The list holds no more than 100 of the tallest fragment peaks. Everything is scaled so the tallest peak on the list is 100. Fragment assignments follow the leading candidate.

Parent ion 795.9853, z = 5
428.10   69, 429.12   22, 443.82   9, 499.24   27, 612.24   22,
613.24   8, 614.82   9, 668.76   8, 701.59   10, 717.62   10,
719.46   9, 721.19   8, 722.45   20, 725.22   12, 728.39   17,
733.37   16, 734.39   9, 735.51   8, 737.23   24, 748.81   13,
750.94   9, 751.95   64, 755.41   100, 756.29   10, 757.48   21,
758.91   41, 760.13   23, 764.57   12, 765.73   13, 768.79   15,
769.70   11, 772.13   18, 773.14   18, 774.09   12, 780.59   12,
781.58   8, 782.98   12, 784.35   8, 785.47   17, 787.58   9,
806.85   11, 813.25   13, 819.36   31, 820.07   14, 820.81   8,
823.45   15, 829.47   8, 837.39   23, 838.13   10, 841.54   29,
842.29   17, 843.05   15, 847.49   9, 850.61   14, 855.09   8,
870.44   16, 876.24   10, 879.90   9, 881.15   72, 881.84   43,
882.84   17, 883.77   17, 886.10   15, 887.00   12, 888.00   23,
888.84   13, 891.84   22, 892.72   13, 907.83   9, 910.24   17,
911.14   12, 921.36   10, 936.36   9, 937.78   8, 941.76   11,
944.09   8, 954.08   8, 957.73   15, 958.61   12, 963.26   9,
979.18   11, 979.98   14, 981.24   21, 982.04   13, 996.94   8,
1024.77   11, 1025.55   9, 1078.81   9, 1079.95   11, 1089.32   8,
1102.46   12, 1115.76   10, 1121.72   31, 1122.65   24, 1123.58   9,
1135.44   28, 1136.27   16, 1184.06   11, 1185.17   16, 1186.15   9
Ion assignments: 428.10 [y4] | 429.12 [y4 iso1] | 499.24 [y5] | 612.24 [y6] | 613.24 [y6 iso1] | 819.36 [b22(3+)] | 881.15 [b24(3+)] | 1078.81 [b19(2+)] | 1135.44 [b20(2+)] | 1185.17 [b21(2+)]
Proposed peptide: DAPMFVVGVNEHEYKPDLDIVSNASC[Carbamidomethyl]TTNC[Carbamidomethyl]LAPLAK
How sure: 90%
Elemental formula: C172H271N45O57S3
Share of listed intensity explained: 18%
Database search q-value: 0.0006
Precursor neutral mass: 3974.890 Da
Order taken from the database: D1-D19, N23-A24, S25-C30, P33-K36

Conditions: The protease here was trypsin. The method of fragmentation was CID. Fragment m/z values are accurate only to about 0.5.